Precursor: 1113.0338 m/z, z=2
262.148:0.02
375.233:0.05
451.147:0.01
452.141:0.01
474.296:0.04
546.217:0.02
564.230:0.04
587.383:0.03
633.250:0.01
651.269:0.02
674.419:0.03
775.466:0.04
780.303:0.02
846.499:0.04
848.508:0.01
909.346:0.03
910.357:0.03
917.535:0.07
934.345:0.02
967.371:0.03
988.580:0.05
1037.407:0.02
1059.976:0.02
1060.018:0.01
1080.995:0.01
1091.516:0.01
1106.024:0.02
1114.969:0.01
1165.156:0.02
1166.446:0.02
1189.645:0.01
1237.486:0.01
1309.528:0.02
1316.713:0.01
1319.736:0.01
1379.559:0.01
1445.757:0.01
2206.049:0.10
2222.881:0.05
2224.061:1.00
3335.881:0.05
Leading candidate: SSM[+15.9949]EISEEGAEAAAATSLVISR - 0.99
Calculated mass: 2224.0529 Da
Share of listed intensity explained: 31%
Backbone bonds with an ion: 16 of 21
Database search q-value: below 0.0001
Precursor neutral mass: 2224.053 Da
Order taken from the database: S1-E4, G9-A10, S21-R22
Interpreted peaks: 262.15 -> y2 | 375.23 -> y3 | 451.15 -> b4 | 474.30 -> y4 | 546.22 -> b5-H2O | 564.23 -> b5 | 587.38 -> y5 | 633.25 -> b6-H2O | 651.27 -> b6 | 674.42 -> y6 | 775.47 -> y7 | 780.30 -> b7 | 846.50 -> y8 | 909.35 -> b8 | 910.36 -> b8 iso1 | 917.54 -> y9 | 988.58 -> y10 | 1037.41 -> b10 | 1166.45 -> b11 | 1237.49 -> b12 | 1316.71 -> y14 | 1379.56 -> b14 | 1445.76 -> y15

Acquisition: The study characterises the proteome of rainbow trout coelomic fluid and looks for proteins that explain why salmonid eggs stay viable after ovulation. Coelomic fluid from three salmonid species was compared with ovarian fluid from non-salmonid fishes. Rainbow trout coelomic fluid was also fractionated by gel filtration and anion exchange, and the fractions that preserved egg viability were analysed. Proteins were cut into peptides with trypsin. Measured on timsTOF Pro.